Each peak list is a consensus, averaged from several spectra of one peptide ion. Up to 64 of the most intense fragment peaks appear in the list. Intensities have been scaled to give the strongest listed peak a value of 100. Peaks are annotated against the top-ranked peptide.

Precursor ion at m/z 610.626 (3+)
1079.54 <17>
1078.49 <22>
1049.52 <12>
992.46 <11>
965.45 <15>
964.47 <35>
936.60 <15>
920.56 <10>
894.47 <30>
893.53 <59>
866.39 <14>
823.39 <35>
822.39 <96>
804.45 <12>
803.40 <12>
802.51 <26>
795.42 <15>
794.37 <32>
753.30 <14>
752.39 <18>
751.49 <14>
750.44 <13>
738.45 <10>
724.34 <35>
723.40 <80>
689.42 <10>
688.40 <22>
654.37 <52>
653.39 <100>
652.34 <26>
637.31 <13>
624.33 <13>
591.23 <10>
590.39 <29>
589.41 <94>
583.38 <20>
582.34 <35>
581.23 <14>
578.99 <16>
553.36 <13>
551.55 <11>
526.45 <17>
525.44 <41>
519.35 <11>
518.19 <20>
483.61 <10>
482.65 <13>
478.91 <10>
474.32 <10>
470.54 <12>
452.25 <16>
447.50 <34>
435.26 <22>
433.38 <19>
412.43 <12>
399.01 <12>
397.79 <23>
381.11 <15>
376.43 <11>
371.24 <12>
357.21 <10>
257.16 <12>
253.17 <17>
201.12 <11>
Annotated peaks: 435.26: y3, 582.34: y4, 653.39: y5, 752.39: y6, 866.39: y7, 794.37: y15(2+), 452.25: b5, 581.23: b6, 652.34: b7, 723.40: b8, 822.39: b9, 893.53: b10, 447.50: b10(2+), 964.47: b11, 1078.49: b12, 589.41: b13(2+), 804.45: b9-H2O, 624.33: a7, 654.37: y5 M+1, 724.34: b8 M+1, 823.39: b9 M+1, 894.47: b10 M+1, 965.45: b11 M+1, 1079.54: b12 M+1
Best match: GDAAHEAAVAANVAM[Oxidation]LM[Oxidation]R (0.99)
Chemical formula: C74H124N24O26S2 | Calculated monoisotopic mass: 1828.8560 Da | Intensity explained: 60% | Protein match: Bifunctional protein TrpGD (trpGD, P00904) | Residues whose order the peaks leave open: G1-A3, A4-H5, L16-R18

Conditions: The sample under study is from Escherichia coli. Fragmentation by HCD. Fragments were measured at unit resolution, so match them within 0.5 m/z.